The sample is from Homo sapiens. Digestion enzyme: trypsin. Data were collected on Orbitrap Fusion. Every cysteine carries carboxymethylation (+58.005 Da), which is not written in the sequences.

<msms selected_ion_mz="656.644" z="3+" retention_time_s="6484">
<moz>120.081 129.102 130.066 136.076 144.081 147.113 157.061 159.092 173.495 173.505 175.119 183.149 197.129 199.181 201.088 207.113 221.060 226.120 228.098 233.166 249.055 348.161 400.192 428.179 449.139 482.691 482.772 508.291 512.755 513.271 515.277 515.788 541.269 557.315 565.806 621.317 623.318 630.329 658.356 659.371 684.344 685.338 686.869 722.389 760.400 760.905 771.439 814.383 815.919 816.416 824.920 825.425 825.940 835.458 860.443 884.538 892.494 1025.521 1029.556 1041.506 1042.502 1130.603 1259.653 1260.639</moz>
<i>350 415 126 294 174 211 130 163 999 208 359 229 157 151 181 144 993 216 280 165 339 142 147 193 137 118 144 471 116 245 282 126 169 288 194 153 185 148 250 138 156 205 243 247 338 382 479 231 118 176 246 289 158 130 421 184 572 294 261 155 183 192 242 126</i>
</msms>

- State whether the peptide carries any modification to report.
  Nope.

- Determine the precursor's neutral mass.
  1966.910 Da = 3 × (m/z − 1.00728).

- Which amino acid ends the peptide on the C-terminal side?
  R, that is, arginine.

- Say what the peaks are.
  - 221.060: a2
- 892.494: y8
- 508.291: y4
- 860.443: y15^2+
- 760.905: y13^2+ M+1
- 175.119: y1
- 120.081: imm(F)
- 249.055: b2
- 760.400: y13^2+
- 136.076: imm(Y)
- 825.425: y14^2+ M+1
- 515.277: y9^2+
- 1029.556: y9
- 722.389: y6
- 824.920: y14^2+
- 686.869: y12^2+
- 1259.653: y11
- 565.806: y10^2+
- 1130.603: y10
- 623.318: y5
- 201.088: int AE
- 816.416: y14-NH3^2+
- 621.317: y11-H2O^2+
- 630.329: y11^2+
- 449.139: b4
- 835.458: y7
- 815.919: y14-H2O^2+

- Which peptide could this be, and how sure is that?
  SCAEFIETHGIVDGIYR
Confidence in the match: 99%

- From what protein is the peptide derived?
  Rho GTPase-activating protein 31 (ARHGAP31, Q2M1Z3), residues 40 to 56.

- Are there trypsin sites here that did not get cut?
  None.

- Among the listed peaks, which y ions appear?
  y1, y4, y5, y6, y7, y8, y9, y10, y11, y12, y13, y14 and y15.